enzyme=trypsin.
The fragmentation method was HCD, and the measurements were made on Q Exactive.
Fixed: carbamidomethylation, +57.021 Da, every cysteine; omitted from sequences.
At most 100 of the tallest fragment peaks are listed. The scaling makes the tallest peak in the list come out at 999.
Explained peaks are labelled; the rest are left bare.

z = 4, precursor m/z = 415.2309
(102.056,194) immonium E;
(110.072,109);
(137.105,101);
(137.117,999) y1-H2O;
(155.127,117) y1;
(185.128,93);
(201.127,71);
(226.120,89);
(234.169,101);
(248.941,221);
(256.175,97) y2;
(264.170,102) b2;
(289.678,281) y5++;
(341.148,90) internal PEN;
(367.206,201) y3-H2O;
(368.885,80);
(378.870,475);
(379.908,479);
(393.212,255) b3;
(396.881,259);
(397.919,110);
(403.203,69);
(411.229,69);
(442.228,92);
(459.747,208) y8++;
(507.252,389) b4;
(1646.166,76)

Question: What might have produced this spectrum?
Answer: R[Label:13C(6)15N(4)]PENPK[Label:13C(6)15N(2)]PQDGK[Label:13C(6)15N(2)]ETK[Label:13C(6)15N(2)]
Confidence in the match: 99%